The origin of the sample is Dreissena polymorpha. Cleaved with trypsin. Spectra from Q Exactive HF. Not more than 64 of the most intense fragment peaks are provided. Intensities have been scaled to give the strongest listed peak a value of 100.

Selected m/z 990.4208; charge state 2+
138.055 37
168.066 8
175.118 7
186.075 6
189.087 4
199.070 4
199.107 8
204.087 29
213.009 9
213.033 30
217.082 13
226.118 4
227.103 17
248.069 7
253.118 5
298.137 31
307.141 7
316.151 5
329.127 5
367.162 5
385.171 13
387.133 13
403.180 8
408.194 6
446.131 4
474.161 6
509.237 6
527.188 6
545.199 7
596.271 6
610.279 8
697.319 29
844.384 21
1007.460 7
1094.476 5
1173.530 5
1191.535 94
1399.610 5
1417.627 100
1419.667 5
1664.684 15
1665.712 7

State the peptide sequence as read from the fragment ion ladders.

Precursor m/z 990.4208, charge 2+, neutral mass 1978.827 Da.

y series, C-terminal end first, starting from the mass of water plus a proton (19.018):
y2 307.141: +288.123 = tentatively C(+57.02) + K, order unknown
y3 408.194: +101.053 = T
y4 509.237: +101.043 = T
y5 610.279: +101.042 = T
y6 697.319: +87.040 = S
y7 844.384: +147.065 = F
y8 1007.460: +163.076 = Y
y9 1094.476: +87.016 = S
y10 1191.535: +97.059 = P
y12 1417.627: +226.092 = tentatively E + P, order unknown
y14 1664.684: +247.057 = tentatively C(+57.02) + S, order unknown
Difference between MH+ and the last y ion: 315.15 = a gap, left open

The b-ion series, read from the N-terminus, with a start of 1.007 (one proton):
b2 217.082: +216.075 = tentatively D + T, or E + S, order unknown
b3 316.151: +99.069 = V
b4 403.180: +87.029 = S

Joining the ladders at b 403.180 and y 1417.627: 160.03 = C(+57.02)

Combined: [216.075]VSC[Carbamidomethyl][226.092]PSYFSTTT[288.123]. These steps give only the mass of each gap.

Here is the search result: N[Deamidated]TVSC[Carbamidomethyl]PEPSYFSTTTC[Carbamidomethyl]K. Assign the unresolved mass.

216.075 Da is N[Deamidated]T, whose residues add up to 216.075.
226.092 Da is PE, whose residues add up to 226.095.
288.123 Da is C[Carbamidomethyl]K, whose residues add up to 288.126.
Peptide mass: 1978.829 Da (calculated).

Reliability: 0.98
Assignments:
m/z 189.087: a2
m/z 199.070: b2-18
m/z 199.107: internal PE-28
m/z 217.082: b2
m/z 227.103: internal PE
m/z 248.069: internal SC[Carbamidomethyl]
m/z 298.137: b3-18
m/z 307.141: y2
m/z 316.151: b3
m/z 385.171: b4-18
m/z 387.133: internal C[Carbamidomethyl]PE
m/z 403.180: b4
m/z 408.194: y3
m/z 474.161: internal SC[Carbamidomethyl]PE
m/z 509.237: y4
m/z 545.199: b5-18
m/z 596.271: y10^2+
m/z 610.279: y5
m/z 697.319: y6
m/z 844.384: y7
m/z 1007.460: y8
m/z 1094.476: y9
m/z 1173.530: y10-18
m/z 1191.535: y10
m/z 1399.610: y12-18
m/z 1417.627: y12
m/z 1664.684: y14